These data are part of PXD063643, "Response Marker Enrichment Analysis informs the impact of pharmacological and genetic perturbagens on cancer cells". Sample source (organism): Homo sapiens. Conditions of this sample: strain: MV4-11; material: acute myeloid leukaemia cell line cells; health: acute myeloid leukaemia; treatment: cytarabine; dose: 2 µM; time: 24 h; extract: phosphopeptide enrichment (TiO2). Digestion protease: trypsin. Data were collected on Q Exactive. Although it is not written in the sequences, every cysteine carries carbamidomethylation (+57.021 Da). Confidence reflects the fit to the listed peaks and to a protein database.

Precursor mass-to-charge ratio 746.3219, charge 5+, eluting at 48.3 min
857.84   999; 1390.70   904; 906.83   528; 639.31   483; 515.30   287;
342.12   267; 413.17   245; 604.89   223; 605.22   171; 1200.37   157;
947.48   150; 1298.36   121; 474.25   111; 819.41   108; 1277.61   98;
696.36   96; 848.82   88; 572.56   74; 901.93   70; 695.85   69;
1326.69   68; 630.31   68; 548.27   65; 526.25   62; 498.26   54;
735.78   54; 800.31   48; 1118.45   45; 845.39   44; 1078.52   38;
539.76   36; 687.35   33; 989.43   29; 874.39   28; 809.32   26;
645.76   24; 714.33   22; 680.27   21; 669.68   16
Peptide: M[+15.9949]LPHAPGVQMQAIPEDAIPEES[+79.9663]GDEDEDDPDKR
Est. probability: 0.90
Modifications: oxidation on M1 and phosphorylation on S22
Elemental formula: C151H236N41O63PS2
Monoisotopic mass: 3726.5703 Da
Error: +0.8 ppm
Bonds covered: 13 of 32
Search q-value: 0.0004
Protein: Histone deacetylase 1 (HDAC1, Q13547)
Position in protein: 372-404
Species: Homo sapiens
Order not shown by the fragments: M1-V8, Q11-A12, P14-A17, P19-S22, G23-D24, E27-D28, P30-R33
Labelled peaks: b9++ = 474.25; y4-NH3 = 498.26; y4 = 515.30; b10++ = 539.76; b5-H2O = 548.27; y15+++ = 604.89; y5 = 630.31; b12++ = 639.31; y11++ = 645.76; y12-H3PO4++ = 680.27; b13-NH3++ = 687.35; b13++ = 695.85; y14-H3PO4++ = 809.32; b8 = 819.41; y15-H3PO4++ = 857.84; y7 = 874.39; b17++ = 901.93; y15++ = 906.83; b9 = 947.48; y8 = 989.43; b10 = 1078.52; y9 = 1118.45; b12 = 1277.61; b13-CH4SO = 1326.69; b13 = 1390.70